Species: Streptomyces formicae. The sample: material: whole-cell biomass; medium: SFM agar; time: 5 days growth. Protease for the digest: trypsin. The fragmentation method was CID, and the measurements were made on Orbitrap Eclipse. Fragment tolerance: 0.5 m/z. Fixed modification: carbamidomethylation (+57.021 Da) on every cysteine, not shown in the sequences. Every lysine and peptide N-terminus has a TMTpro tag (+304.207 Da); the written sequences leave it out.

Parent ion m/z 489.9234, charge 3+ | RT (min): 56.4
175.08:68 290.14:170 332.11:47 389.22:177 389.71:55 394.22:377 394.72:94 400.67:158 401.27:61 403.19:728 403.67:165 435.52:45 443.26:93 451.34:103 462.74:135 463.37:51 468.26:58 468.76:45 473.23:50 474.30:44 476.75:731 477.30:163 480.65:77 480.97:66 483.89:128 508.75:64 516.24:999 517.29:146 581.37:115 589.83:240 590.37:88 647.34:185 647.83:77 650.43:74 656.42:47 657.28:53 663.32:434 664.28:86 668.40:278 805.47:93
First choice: YISHFPEDR [99%]
Modifications: only the fixed ones | Elemental formula: C61[13C]7H99N15[15N]2O19 | Monoisotopic mass: 1466.7479 Da | Precursor error: +0.3 ppm | Bond coverage: 7 of 8 | Taxon: Streptomyces formicae | Order not shown by the fragments: P6-E7
Ions assigned: 175.08 y1, 290.14 y2, 516.24 y4, 663.32 y5, 332.11 y5 2+, 400.67 y6 2+, 468.26 b1, 581.37 b2, 668.40 b3, 805.47 b4, 403.19 b4 2+, 476.75 b5 2+, 589.83 b7 2+, 647.34 b8 2+, 650.43 b3-H2O, 394.22 b4-H2O 2+, 483.89 p-H2O 3+, 517.29 y4 isotope, 664.28 y5 isotope